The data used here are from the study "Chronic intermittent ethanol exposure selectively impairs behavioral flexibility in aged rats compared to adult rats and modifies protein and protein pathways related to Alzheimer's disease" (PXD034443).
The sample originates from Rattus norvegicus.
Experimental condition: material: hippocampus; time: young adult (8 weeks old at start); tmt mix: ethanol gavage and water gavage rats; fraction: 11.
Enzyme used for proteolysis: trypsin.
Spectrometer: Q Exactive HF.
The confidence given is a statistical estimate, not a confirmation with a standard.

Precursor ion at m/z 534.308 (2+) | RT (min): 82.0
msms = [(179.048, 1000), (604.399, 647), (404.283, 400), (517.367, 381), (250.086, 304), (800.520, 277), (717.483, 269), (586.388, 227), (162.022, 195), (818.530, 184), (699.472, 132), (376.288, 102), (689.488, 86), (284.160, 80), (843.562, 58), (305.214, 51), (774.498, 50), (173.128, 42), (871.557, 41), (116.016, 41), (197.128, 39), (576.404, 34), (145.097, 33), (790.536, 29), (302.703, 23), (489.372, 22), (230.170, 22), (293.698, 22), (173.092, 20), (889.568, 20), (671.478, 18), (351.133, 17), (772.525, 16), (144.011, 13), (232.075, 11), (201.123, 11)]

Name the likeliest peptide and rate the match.
(+304.21)-VISLTAC(+57.02)
Match confidence: 0.99

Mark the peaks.
mz,ion
179.048,y1
250.086,y2
351.133,y3
404.283,b1
517.367,b2
604.399,b3
717.483,b4
818.530,b5
889.568,b6
232.075,y2-H2O
586.388,b3-H2O
699.472,b4-H2O
800.520,b5-H2O
871.557,b6-H2O
376.288,a1
489.372,a2
576.404,a3
689.488,a4
790.536,a5
145.097,int TA-CO
173.092,int TA
173.128,int IS-CO
201.123,int IS
305.214,tag ion

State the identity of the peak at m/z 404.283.
The annotation at m/z 404.283 is b1, which stands for the first residue (V), charge 1+.

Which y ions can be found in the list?
y1, y2 and y3.

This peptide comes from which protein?
Thy-1 membrane glycoprotein (Thy1, P01830), residues 22 to 28.

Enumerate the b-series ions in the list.
b1, b2, b3, b4, b5 and b6.